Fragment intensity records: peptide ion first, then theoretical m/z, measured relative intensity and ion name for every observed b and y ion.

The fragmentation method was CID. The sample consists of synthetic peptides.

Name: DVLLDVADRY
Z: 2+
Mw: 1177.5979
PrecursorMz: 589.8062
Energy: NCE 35
masses: [182.081, 215.103, 328.187, 338.182, 426.217, 441.271, 453.209, 482.759, 499.269, 524.246, 532.293, 556.298, 623.315, 655.366, 726.403, 738.342, 841.430, 851.426, 964.510, 997.531]
heights: [13.0, 23.0, 49.0, 9.0, 1.0, 37.0, 37.0, 42.0, 42.0, 66.0, 8.0, 16.0, 25.0, 43.0, 32.0, 100.0, 7.0, 53.0, 35.0, 93.0]
label: ["y1", "b2", "b3", "y2", "y7(2+)", "b4", "y3", "y8(2+)", "b9(2+)", "y4", "y9(2+)", "b5", "y5", "b6", "b7", "y6", "b8", "y7", "y8", "b9"]

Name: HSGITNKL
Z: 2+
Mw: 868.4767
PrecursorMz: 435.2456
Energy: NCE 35
masses: [132.102, 225.098, 260.197, 282.120, 366.716, 369.698, 374.240, 395.204, 475.287, 496.251, 588.372, 610.294, 645.393, 738.389]
heights: [2.0, 79.0, 5.0, 12.0, 5.0, 14.0, 4.0, 22.0, 13.0, 13.0, 9.0, 20.0, 100.0, 10.0]
label: ["y1", "b2", "y2", "b3", "y7(2+)", "b7(2+)", "y3", "b4", "y4", "b5", "y5", "b6", "y6", "b7"]

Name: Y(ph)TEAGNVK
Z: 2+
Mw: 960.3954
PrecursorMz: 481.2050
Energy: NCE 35
masses: [147.113, 209.126, 244.645, 246.181, 309.166, 345.085, 360.224, 417.246, 474.127, 488.283, 545.164, 602.186, 617.325, 716.229, 718.373, 815.297]
heights: [10.0, 2.0, 6.0, 24.0, 1.0, 83.0, 8.0, 53.0, 23.0, 49.0, 24.0, 6.0, 100.0, 14.0, 94.0, 21.0]
label: ["y1", "y4(2+)", "y5(2+)", "y2", "y6(2+)", "b2", "y3", "y4", "b3", "y5", "b4", "b5", "y6", "b6", "y7", "b7"]

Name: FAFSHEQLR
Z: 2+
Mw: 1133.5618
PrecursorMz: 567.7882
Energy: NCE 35
masses: [175.119, 219.113, 288.203, 341.685, 366.181, 385.201, 416.262, 453.213, 458.735, 494.254, 545.304, 590.272, 682.363, 719.315, 769.395, 847.373, 916.464, 960.457, 987.501]
heights: [4.0, 16.0, 7.0, 25.0, 7.0, 24.0, 17.0, 5.0, 100.0, 43.0, 44.0, 10.0, 46.0, 11.0, 65.0, 6.0, 36.0, 11.0, 2.0]
label: ["y1", "b2", "y2", "y5(2+)", "b3", "y6(2+)", "y3", "b4", "y7(2+)", "y8(2+)", "y4", "b5", "y5", "b6", "y6", "b7", "y7", "b8", "y8"]

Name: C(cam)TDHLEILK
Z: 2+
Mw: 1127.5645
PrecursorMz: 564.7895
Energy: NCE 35
masses: [260.197, 262.086, 373.281, 377.113, 434.250, 435.195, 484.774, 502.324, 514.171, 615.408, 627.255, 752.466, 756.298, 867.493, 869.382, 968.541, 982.466]
heights: [26.1, 8.7, 34.8, 26.1, 13.0, 8.7, 17.4, 34.8, 13.0, 30.4, 21.7, 47.8, 56.5, 60.9, 82.6, 8.7, 100.0]
label: ["y2", "b2", "y3", "b3", "y7(2+)", "b7(2+)", "y8(2+)", "y4", "b4", "y5", "b5", "y6", "b6", "y7", "b7", "y8", "b8"]

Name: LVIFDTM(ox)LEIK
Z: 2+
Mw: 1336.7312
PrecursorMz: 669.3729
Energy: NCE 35
masses: [213.160, 260.197, 326.244, 389.239, 473.312, 502.324, 506.755, 563.297, 588.339, 612.831, 649.359, 689.387, 750.407, 836.422, 865.434, 949.506, 1012.502, 1078.549, 1125.586, 1191.633, 1224.654]
heights: [21.0, 9.0, 17.0, 7.0, 7.0, 8.0, 2.0, 100.0, 8.0, 3.0, 5.0, 2.0, 16.0, 5.0, 52.0, 9.0, 98.0, 19.0, 92.0, 19.0, 1.0]
label: ["b2", "y2", "b3", "y3", "b4", "y4", "y8(2+)", "y9(2+)", "b5", "y10(2+)", "y5", "b6", "y6", "b7", "y7", "b8", "y8", "b9", "y9", "b10", "y10"]

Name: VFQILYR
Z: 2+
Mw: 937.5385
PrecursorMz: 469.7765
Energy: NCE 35
masses: [175.119, 247.144, 338.182, 346.708, 375.203, 420.242, 451.266, 488.287, 564.350, 601.371, 692.409, 764.434, 839.477]
heights: [5.0, 36.0, 48.0, 18.0, 33.0, 6.0, 27.0, 13.0, 48.0, 22.0, 100.0, 6.0, 5.0]
label: ["y1", "b2", "y2", "y5(2+)", "b3", "y6(2+)", "y3", "b4", "y4", "b5", "y5", "b6", "y6"]

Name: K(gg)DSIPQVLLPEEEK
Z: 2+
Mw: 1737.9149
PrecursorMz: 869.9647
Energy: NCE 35
masses: [276.155, 358.172, 405.198, 445.204, 558.288, 631.293, 744.377, 783.400, 857.461, 882.468, 956.530, 995.552, 1084.589, 1108.636, 1181.641, 1294.725, 1381.757, 1463.774, 1592.817]
heights: [1.0, 10.0, 1.0, 2.0, 41.0, 70.0, 25.0, 3.0, 12.0, 5.0, 5.0, 17.0, 1.0, 45.0, 100.0, 3.0, 7.0, 2.0, 1.0]
label: ["y2", "b2", "y3", "b3", "b4", "y5", "y6", "b6", "y7", "b7", "y8", "b8", "y9", "b9", "y10", "y11", "y12", "b12", "b13"]